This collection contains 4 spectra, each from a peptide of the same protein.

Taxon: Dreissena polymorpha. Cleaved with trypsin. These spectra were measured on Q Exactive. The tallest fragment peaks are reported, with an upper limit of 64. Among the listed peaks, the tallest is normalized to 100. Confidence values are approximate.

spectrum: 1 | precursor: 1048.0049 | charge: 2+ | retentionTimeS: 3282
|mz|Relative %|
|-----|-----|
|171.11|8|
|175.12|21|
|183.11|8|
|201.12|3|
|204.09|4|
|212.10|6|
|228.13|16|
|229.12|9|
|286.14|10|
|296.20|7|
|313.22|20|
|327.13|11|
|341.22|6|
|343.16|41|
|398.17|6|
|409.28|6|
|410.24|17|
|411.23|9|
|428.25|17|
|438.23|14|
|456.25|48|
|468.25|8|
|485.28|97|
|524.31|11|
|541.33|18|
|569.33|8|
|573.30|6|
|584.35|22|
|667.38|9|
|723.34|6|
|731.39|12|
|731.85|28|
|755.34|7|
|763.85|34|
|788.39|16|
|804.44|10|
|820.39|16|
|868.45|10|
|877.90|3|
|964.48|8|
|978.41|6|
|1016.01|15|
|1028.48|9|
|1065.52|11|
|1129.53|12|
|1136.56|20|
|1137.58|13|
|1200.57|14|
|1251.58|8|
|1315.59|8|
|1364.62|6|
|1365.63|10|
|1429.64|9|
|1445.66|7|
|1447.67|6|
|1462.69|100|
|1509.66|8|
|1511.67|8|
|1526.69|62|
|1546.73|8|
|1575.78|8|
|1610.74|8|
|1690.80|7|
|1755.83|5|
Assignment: LGGIDLPNDATC[+57.0215]HM[+15.9949]VPNVR
Probability: 0.99
Next best: none
Fragment assignments: b2 = 171.11 | y1 = 175.12 | ID-CO internal = 201.12 | PN internal = 212.10 | b3 = 228.13 | ID internal = 229.12 | GID internal = 286.14 | a4 = 313.22 | PND internal = 327.13 | b4 = 341.22 | GGID internal = 343.16 | VPNV internal = 410.24 | a5 = 428.25 | b5-H2O = 438.23 | b5 = 456.25 | y4-NH3 = 468.25 | y4 = 485.28 | a6 = 541.33 | b6 = 569.33 | y5 = 584.35 | y6 = 731.39 | y13-CH4SO++ = 731.85 | y13-NH3++ = 755.34 | y13++ = 763.85 | y14-CH4SO++ = 788.39 | y7-CH4SO = 804.44 | y14++ = 820.39 | y7 = 868.45 | y15++ = 877.90 | y8-CH4SO = 964.48 | precursor-CH4SO++ = 1016.01 | y8 = 1028.48 | y9-CH4SO = 1065.52 | y9 = 1129.53 | y10-CH4SO = 1136.56 | y10 = 1200.57 | y11 = 1315.59 | b13 = 1364.62 | y12-CH4SO = 1365.63 | y12 = 1429.64 | b14-CH4SO = 1447.67 | y13-CH4SO = 1462.69 | y13-NH3 = 1509.66 | b14 = 1511.67 | y13 = 1526.69 | b15-CH4SO = 1546.73 | y14-CH4SO = 1575.78 | b15 = 1610.74 | y15-CH4SO = 1690.80

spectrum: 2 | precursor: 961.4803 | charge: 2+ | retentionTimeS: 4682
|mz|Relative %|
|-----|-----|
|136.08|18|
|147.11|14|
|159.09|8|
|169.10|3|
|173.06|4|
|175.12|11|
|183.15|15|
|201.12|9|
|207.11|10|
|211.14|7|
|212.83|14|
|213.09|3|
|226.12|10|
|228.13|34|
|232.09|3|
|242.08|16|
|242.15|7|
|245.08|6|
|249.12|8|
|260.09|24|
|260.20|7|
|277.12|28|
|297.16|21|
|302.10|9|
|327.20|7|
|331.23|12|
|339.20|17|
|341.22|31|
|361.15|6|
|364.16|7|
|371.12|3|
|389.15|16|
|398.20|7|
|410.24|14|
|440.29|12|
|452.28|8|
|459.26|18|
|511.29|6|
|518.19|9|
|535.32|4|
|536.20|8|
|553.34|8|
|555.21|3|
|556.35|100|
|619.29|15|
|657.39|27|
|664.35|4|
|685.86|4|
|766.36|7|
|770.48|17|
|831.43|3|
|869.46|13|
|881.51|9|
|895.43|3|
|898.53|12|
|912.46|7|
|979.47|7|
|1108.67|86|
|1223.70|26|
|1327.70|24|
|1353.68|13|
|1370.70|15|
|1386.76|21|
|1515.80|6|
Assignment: DGSFEYDPIQLTPQAIK
Probability: 0.99
Next best: none
Fragment assignments: Imm-Y = 136.08 | y1 = 147.11 | b2 = 173.06 | PI-CO internal = 183.15 | PI internal = 211.14 | DP internal = 213.09 | PQ internal = 226.12 | a3 = 232.09 | b3-H2O = 242.08 | IQ internal = 242.15 | FE-CO internal = 249.12 | b3 = 260.09 | y2 = 260.20 | FE internal = 277.12 | PQA internal = 297.16 | y3 = 331.23 | PIQ internal = 339.20 | b4-H2O = 389.15 | TPQA internal = 398.20 | PQAI internal = 410.24 | PIQL internal = 452.28 | b5-H2O = 518.19 | b5 = 536.20 | FEYD internal = 555.21 | y5 = 556.35 | y6 = 657.39 | y7 = 770.48 | y8-NH3 = 881.51 | y10 = 1108.67 | y11 = 1223.70 | y12 = 1386.76 | y13 = 1515.80

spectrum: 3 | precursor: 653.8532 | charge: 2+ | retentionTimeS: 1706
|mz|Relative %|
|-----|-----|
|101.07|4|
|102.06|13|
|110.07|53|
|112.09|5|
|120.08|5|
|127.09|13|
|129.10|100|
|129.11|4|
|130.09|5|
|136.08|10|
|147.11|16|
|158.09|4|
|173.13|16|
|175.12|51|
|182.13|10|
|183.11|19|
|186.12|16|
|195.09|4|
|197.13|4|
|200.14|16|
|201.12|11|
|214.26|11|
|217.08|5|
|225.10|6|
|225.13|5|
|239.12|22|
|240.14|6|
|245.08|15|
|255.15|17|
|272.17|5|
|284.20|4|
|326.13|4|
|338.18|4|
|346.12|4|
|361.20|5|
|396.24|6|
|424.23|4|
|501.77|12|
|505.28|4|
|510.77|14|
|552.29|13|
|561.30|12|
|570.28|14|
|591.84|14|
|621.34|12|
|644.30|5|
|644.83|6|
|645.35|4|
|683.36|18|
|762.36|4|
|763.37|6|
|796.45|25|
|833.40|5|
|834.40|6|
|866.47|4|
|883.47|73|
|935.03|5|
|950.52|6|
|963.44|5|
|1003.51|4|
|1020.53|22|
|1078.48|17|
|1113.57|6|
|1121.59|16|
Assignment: GKTHSLLMTYR
Probability: 0.99
Next best: none
Fragment assignments: Imm-H = 110.07 | Imm-R-NH3 = 112.09 | Imm-R = 129.11 | Imm-Y = 136.08 | y1-NH3 = 158.09 | SL-CO internal = 173.13 | y1 = 175.12 | SL-H2O internal = 183.11 | b2 = 186.12 | SL internal = 201.12 | HS internal = 225.10 | TH internal = 239.12 | y2 = 338.18 | a4 = 396.24 | b4 = 424.23 | y8-H2O++ = 501.77 | y8++ = 510.77 | y9-H2O++ = 552.29 | y9++ = 561.30 | y4 = 570.28 | y5 = 683.36 | y6 = 796.45 | y7 = 883.47 | y8-NH3 = 1003.51 | y8 = 1020.53 | y9 = 1121.59

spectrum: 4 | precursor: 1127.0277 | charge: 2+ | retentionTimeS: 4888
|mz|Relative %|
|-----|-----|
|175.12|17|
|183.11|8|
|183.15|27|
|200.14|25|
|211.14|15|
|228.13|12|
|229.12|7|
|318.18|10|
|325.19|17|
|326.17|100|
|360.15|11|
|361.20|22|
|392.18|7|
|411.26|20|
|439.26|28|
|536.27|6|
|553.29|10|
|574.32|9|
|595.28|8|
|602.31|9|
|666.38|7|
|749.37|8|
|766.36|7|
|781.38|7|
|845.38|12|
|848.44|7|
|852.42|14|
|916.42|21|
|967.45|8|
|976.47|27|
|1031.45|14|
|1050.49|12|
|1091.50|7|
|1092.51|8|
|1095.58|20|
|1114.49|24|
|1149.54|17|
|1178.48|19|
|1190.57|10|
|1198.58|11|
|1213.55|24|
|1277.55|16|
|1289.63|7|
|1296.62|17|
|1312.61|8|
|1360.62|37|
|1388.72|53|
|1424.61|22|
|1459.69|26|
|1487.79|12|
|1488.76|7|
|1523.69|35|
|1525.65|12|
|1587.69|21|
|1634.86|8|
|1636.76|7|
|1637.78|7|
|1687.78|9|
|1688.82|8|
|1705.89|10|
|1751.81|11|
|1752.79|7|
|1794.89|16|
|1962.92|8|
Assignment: NLPIDIYFVM[+15.9949]DASYTM[+15.9949]ATR
Probability: 0.99
Next best: none
Fragment assignments: y1 = 175.12 | a2 = 200.14 | b2 = 228.13 | b3 = 325.19 | PID internal = 326.17 | DIY internal = 392.18 | LPID internal = 439.26 | b5-NH3 = 536.27 | b5 = 553.29 | y5 = 595.28 | PIDIY internal = 602.31 | b6 = 666.38 | y7-CH4SO = 781.38 | y7 = 845.38 | y8-CH4SO = 852.42 | y8 = 916.42 | y9-CH4SO = 967.45 | y9 = 1031.45 | y10-CH4SO = 1114.49 | y10 = 1178.48 | y11-CH4SO = 1213.55 | y11 = 1277.55 | y12-CH4SO = 1360.62 | y12 = 1424.61 | y13-CH4SO = 1523.69 | y13 = 1587.69 | y14-CH4SO = 1636.76

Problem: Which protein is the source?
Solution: Integrin beta (DPMN_058430, A0A9D4C1R3).

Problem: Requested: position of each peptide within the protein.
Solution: DGSFEYDPIQLTPQAIK (85-101), GKTHSLLMTYR (107-117), NLPIDIYFVMDASYTMATR (121-139), LGGIDLPNDATCHMVPNVR (274-292).

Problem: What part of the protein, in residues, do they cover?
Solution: 13% (66 of 519 residues).